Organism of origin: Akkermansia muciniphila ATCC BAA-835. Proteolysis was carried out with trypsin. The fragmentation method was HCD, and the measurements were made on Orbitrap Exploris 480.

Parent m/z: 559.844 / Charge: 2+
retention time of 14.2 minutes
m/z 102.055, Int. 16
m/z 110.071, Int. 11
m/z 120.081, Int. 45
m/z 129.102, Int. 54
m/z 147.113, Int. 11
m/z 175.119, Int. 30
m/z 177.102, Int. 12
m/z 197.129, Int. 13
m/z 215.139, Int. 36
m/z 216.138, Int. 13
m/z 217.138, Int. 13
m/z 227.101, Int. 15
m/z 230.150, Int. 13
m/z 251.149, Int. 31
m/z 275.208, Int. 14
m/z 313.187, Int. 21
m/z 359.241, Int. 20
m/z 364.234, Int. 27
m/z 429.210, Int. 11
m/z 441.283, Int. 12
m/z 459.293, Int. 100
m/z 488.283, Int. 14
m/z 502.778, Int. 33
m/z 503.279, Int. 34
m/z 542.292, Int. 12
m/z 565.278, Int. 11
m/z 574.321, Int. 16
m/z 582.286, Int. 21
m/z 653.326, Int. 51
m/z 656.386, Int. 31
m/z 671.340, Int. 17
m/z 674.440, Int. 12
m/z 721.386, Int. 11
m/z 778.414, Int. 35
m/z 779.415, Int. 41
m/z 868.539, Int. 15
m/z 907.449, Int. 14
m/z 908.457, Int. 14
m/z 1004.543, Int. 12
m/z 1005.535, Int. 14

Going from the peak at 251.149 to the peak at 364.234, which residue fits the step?
Gap: 113.085 | Match: leucine or isoleucine (L/I) | Residue mass: 113.084

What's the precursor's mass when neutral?
1117.673 Da = 2 × (m/z − 1.00728).

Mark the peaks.
m/z 175.12: y(1)+ +R
m/z 656.39: y(5)+
m/z 868.54: y(7)+ +LV
m/z 251.15: b(2)+ +LH
m/z 364.23: b(3)+ +L
m/z 102.06: imm. E
m/z 110.07: imm. H

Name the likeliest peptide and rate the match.
LHLVPVERR
Match confidence: 98%
Competing matches: n/a
Another precursor seems to contribute: ELNKDAPEGFDPSKK (3+), giving y(1)+ 147.11, y(2)+ 275.21, y(4)+ 459.29, y(5)+ 574.32, b(6)+ 671.34, y(6)+ 721.39, y(7)+ 778.41, y(8)+ 907.45